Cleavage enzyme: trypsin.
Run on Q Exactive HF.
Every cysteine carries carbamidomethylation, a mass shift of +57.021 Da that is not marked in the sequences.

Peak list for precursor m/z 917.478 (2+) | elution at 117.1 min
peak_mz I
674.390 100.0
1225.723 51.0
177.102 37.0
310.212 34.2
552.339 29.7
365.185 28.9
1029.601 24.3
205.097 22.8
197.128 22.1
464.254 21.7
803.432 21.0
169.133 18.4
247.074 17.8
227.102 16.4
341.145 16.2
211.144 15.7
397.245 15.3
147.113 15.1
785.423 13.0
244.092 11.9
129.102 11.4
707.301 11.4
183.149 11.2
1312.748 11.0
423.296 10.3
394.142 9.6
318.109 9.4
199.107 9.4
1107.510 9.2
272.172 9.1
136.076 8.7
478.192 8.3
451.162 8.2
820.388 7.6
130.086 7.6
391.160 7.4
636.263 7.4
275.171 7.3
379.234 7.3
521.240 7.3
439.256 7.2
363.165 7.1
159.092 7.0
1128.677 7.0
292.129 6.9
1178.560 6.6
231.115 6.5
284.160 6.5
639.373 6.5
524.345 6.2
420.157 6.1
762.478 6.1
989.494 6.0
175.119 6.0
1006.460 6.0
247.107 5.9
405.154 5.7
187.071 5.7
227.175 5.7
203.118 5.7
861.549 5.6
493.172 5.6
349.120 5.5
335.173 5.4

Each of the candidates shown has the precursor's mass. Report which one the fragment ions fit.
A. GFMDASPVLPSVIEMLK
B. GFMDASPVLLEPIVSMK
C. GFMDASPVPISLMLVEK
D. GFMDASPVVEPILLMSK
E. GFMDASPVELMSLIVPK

B
Matched b and y ions by option: 7 for A, 11 for B, 7 for C, 8 for D and 7 for E.

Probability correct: 99%
Fragment assignments:
129.10  y1-H2O+
130.09  y1-NH3+
147.11  y1+
169.13  int PV-CO
177.10  a2+
183.15  int PI-CO
187.07  int DA
197.13  int PV
199.11  int EP-CO
205.10  b2+
211.14  int PI
227.10  int EP
227.18  int LL
247.07  int MD
284.16  int SPV
310.21  int PVL
318.11  int MDA
365.19  y3+
394.14  int FMD
397.25  int SPVL
423.30  int PVLL
439.26  int EPIV
451.16  b4+
464.25  y4+
552.34  int PVLLE
674.39  y6+
785.42  y7-H2O+
803.43  y7+
1029.60  y9+
1128.68  y10+
1225.72  y11+
1312.75  y12+